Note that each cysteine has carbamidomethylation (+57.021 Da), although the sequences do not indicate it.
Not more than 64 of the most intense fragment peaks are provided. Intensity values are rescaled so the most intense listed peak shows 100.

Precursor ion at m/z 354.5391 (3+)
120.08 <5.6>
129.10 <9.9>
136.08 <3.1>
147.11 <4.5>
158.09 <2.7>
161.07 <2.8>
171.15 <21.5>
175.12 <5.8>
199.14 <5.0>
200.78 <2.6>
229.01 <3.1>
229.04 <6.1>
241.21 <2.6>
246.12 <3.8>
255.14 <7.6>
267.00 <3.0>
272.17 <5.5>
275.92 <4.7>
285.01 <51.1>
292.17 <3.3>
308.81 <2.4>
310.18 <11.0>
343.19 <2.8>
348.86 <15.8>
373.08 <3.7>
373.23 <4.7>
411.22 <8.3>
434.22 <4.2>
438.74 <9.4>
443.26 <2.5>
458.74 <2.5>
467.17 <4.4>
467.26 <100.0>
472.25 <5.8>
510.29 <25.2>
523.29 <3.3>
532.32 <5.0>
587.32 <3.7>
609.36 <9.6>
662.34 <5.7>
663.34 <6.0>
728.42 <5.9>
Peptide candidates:
- KGMGRFIPR - high
Modified residues: none
Calculated monoisotopic mass: 1060.5964 Da
Error: -0.9 ppm
Share of listed intensity explained: 43%
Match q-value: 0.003
Source protein: Dihydropyrimidinase-related protein 1 (CRMP1, Q14194)
Location: 463-471
Taxon: Homo sapiens
Order taken from the database: G4-R5, F6-I7
Marked peaks: 120.08 imm F, 158.09 y1-NH3, 175.12 y1, 255.14 y2-NH3, 272.17 y2, 348.86 p-NH3+++, 373.23 y6++, 438.74 y7++, 458.74 y8-NH3++, 467.26 y8++, 532.32 y4, 728.42 y6-NH3

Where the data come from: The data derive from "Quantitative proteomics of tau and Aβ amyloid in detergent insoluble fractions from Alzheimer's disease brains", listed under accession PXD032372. Derived from Homo sapiens. Conditions of this sample: material: frontal cortex; clinical group: Alzheimer's disease. For digestion, Lys-N was used. Mass spectrometer Orbitrap Eclipse, fragmentation HCD.